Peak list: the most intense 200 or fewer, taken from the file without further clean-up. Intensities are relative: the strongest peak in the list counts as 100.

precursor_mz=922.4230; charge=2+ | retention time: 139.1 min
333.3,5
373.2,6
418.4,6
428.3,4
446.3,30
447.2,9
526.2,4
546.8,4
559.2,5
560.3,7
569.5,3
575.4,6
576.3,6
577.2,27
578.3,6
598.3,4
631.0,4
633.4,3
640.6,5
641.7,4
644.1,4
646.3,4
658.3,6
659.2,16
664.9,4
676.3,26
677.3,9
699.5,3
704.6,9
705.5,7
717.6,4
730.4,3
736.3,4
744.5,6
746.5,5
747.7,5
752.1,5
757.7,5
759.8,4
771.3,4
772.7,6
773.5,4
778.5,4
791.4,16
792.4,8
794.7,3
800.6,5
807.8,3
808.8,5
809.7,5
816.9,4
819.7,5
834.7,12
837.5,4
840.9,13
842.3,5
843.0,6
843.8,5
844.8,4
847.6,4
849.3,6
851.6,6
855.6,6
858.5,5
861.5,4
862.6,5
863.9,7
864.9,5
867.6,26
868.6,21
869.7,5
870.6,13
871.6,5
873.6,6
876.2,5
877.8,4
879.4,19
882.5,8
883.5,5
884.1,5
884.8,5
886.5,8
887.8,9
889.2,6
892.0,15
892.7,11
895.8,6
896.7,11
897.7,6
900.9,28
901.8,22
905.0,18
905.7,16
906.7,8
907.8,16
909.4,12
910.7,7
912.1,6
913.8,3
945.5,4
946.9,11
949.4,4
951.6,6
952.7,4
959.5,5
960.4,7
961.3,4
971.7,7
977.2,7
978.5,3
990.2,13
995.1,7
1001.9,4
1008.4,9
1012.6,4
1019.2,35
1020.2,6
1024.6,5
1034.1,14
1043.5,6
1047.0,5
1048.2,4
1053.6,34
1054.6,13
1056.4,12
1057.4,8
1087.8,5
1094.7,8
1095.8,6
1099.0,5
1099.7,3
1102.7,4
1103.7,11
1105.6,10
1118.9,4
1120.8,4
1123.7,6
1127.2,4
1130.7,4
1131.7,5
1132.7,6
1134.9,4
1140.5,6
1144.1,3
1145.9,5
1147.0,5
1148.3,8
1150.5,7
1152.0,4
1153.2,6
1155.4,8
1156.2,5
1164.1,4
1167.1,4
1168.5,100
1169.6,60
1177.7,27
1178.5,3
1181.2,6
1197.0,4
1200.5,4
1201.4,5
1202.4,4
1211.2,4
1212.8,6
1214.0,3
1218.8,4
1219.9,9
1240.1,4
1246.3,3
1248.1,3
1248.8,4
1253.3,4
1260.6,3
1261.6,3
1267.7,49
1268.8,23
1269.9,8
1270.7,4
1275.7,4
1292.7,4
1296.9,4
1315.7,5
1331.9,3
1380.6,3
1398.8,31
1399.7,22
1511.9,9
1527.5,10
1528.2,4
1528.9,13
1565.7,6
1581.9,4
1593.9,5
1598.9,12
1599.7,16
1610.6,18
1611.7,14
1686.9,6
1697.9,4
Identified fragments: 333.3: y3, 446.3: b4 or y4, 559.2: b5-H2O, 575.4: y5, 577.2: b5, 578.3: b5 M+1, 658.3: b6-H2O, 676.3: b6, 677.3: b6 M+1, 704.6: y6, 791.4: b7, 792.4: b7 M+1, 867.6: y7, 1053.6: y8, 1054.6: y8 M+1, 1140.5: b9, 1168.5: y9, 1169.6: y9 M+1, 1267.7: y10, 1268.8: y10 M+1, 1398.8: y11, 1399.7: y11 M+1, 1527.5: y12, 1598.9: y13, 1610.6: b13, 1611.7: b13 M+1, 1697.9: b14
Interpretation: (+57.02)-TSAEMVDWYEELVSK
Confidence in the match: moderate, 75%
Precursor neutral mass: 1842.831 Da

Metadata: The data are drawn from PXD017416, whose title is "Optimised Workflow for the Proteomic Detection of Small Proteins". Derived from Bacillus subtilis subsp. subtilis str. 168. The sample: strain: 168 trp+; material: cells; extract: Lys-C digest; method: LTQ Orbitrap Elite, CID. The method of fragmentation was CID. Fragment m/z values are accurate only to about 0.5.